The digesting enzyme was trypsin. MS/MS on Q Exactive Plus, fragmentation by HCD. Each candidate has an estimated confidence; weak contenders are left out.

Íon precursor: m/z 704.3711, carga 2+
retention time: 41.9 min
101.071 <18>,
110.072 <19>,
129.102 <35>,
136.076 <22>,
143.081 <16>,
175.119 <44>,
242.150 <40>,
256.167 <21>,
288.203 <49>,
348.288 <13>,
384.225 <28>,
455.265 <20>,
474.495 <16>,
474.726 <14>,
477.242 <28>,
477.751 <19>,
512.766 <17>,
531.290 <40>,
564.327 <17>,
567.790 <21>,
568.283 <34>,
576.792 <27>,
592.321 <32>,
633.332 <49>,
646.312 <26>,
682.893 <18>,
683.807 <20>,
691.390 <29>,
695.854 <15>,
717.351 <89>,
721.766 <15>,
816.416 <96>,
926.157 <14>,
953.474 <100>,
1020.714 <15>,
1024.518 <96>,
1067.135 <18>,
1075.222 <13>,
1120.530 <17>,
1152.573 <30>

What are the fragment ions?
175.119 -> y(1), 288.203 -> y(2), 531.290 -> y(4), 646.312 -> y(5), 717.351 -> y(6), 816.416 -> y(7), 953.474 -> y(8), 477.242 -> y(8)^2, 1024.518 -> y(9), 512.766 -> y(9)^2, 1152.573 -> y(10), 576.792 -> y(10)^2, 633.332 -> y(11)^2, 143.081 -> b(2), 256.167 -> b(3), 384.225 -> b(4), 455.265 -> b(5), 592.321 -> b(6), 691.390 -> b(7), 1120.530 -> b(11), 567.790 -> y(10)-18^2, 568.283 -> y(10)-17^2, 564.327 -> a(6), 695.854 -> precursor-17^2, 242.150 -> internal LQ, 101.071 -> imm Q, 110.072 -> imm H

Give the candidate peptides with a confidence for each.
AALQAHVADNELR, 99%

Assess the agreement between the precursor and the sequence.
The calculated m/z equals 704.3706; accordingly, the error equals +0.7 ppm.

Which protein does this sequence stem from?
BZIP domain-containing protein (AXG93_2253s1030, A0A176VTK1), residues 304 to 316.